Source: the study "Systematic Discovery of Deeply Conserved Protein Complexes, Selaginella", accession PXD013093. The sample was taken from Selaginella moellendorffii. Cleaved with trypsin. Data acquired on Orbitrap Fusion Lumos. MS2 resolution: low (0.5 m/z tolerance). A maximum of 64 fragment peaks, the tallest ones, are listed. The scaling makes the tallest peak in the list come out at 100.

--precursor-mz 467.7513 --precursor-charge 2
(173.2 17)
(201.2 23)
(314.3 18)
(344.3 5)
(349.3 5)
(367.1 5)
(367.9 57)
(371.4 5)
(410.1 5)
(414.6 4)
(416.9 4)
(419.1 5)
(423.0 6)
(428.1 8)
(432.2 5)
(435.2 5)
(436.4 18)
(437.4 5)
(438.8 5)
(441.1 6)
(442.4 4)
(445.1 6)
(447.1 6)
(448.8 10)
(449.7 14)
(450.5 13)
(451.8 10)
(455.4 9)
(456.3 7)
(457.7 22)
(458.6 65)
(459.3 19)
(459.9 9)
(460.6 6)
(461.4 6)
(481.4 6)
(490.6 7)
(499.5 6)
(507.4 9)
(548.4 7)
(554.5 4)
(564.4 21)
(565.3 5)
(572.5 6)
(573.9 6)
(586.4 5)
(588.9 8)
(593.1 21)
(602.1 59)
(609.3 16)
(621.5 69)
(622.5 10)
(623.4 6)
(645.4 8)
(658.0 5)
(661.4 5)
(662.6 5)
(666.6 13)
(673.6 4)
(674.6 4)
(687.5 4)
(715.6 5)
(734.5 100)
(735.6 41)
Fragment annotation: y3 +SSR = 349.3, y4 +S = 436.4, y5 +A = 507.4, y6 +G = 564.4, y7 +G = 621.5, y8 +L = 734.5, y8++ = 367.9, b2 +SI = 201.2, b3 +L = 314.3, b4 +G = 371.4, b6 +GA = 499.5, b7 +S = 586.4, b8 +S = 673.6, b6-H2O = 481.4, a2 = 173.2, parent-H2O++ = 458.6, y4 isotope = 437.4, y6 isotope = 565.3, y7 isotope = 622.5, y8 isotope = 735.6
Call: SILGGASSSR (confident, 99%)
Modifications: none
Elemental formula: C37H67N13O15
Monoisotopic mass: 933.4880 Da
Precursor mass error: +0.1 ppm
Bonds covered: 7 of 9
Observed mass: 933.488 Da